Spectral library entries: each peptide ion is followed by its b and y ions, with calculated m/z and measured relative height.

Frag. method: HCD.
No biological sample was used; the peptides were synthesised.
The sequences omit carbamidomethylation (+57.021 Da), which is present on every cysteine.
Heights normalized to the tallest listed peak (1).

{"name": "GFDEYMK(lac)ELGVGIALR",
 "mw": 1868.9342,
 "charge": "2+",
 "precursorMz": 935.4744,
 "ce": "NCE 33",
 "ions": [[175.119,0.308,"y1"],[205.097,0.187,"b2"],[288.203,0.107,"y2"],[320.124,0.348,"b3"],[359.240,0.292,"y3"],[449.167,0.138,"b4"],[472.324,0.084,"y4"],[529.346,0.619,"y5"],[564.343,0.011,"y10^2"],[612.230,0.088,"b5"],[628.414,0.176,"y6"],[629.863,0.008,"y11^2"],[685.436,1.000,"y7"],[743.271,0.033,"b6"],[798.520,0.712,"y8"],[927.562,0.915,"y9"],[943.387,0.031,"b7"],[1072.429,0.018,"b8"],[1127.678,0.964,"y10"],[1185.513,0.011,"b9"],[1242.535,0.008,"b10"],[1258.719,0.820,"y11"],[1341.603,0.008,"b11"],[1421.782,0.317,"y12"],[1550.825,0.049,"y13"],[1665.852,0.039,"y14"]]}

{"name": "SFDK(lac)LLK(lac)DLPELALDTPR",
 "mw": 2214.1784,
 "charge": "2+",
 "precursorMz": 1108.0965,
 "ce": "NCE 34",
 "ions": [[175.119,0.131,"y1"],[235.108,0.102,"b2"],[272.172,0.201,"y2"],[350.135,0.058,"b3"],[373.219,0.479,"y3"],[488.246,0.101,"y4"],[550.251,0.262,"b4"],[601.330,0.112,"y5"],[663.335,0.179,"b5"],[672.367,0.152,"y6"],[776.419,0.046,"b6"],[785.452,0.125,"y7"],[976.535,0.043,"b7"],[1011.547,1.000,"y9"],[1124.631,0.472,"y10"],[1239.658,0.642,"y11"],[1439.774,0.542,"y12"],[1552.858,0.359,"y13"],[1665.942,0.176,"y14"]]}

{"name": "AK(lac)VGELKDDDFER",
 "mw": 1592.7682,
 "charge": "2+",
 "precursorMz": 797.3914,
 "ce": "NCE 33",
 "ions": [[175.119,0.301,"y1"],[272.160,1.000,"b2"],[371.229,0.161,"b3"],[428.250,0.038,"b4"],[451.230,0.267,"y3"],[519.249,0.037,"y8^2"],[557.293,0.066,"b5"],[566.257,0.224,"y4"],[612.281,0.118,"y10^2"],[661.815,0.298,"y11^2"],[681.284,0.177,"y5"],[761.873,0.079,"y12^2"],[796.311,0.281,"y6"],[924.406,0.333,"y7"],[1037.490,0.302,"y8"],[1143.553,0.057,"b10"],[1166.532,0.114,"y9"],[1223.554,0.867,"y10"],[1322.622,0.659,"y11"]]}

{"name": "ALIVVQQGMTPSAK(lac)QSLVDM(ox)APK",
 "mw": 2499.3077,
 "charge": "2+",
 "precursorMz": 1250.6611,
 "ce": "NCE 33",
 "ions": [[147.113,0.072,"y1"],[185.128,0.308,"b2"],[244.166,0.303,"y2"],[298.213,1.000,"b3"],[397.281,0.807,"b4"],[462.238,0.223,"y4"],[496.349,0.138,"b5"],[577.265,0.285,"y5"],[624.408,0.090,"b6"],[676.333,0.107,"y6"],[789.417,0.133,"y7"],[809.488,0.093,"b8"],[876.450,0.252,"y8"],[1459.746,0.677,"y13"],[1560.794,0.136,"y14"],[1748.856,0.187,"y16"]]}

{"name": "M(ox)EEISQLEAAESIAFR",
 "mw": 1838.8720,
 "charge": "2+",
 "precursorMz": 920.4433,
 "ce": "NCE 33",
 "ions": [[175.119,0.212,"y1"],[277.085,0.580,"b2"],[322.187,0.079,"y2"],[393.224,0.162,"y3"],[406.128,0.849,"b3"],[506.309,0.047,"y4"],[519.212,0.133,"b4"],[593.341,0.209,"y5"],[606.244,0.057,"b5"],[722.383,0.141,"y6"],[734.303,0.058,"b6"],[793.420,0.196,"y7"],[864.457,0.331,"y8"],[993.500,0.598,"y9"],[1106.584,0.565,"y10"],[1234.643,0.251,"y11"],[1321.675,1.000,"y12"],[1434.759,0.297,"y13"],[1563.801,0.054,"y14"]]}

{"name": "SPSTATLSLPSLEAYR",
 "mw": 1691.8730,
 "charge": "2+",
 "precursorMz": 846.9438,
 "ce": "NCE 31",
 "ions": [[175.119,0.587,"y1"],[185.092,0.328,"b2"],[373.172,0.134,"b4"],[409.219,0.088,"y3"],[444.209,0.162,"b5"],[538.262,0.048,"y4"],[545.257,0.206,"b6"],[658.341,0.055,"b7"],[738.378,0.014,"y6"],[835.431,1.000,"y7"],[858.457,0.045,"b9"],[948.515,0.157,"y8"],[955.509,0.017,"b10"],[1035.547,0.813,"y9"],[1148.631,0.237,"y10"],[1249.679,0.401,"y11"],[1320.716,0.157,"y12"],[1421.763,0.107,"y13"],[1508.796,0.026,"y14"]]}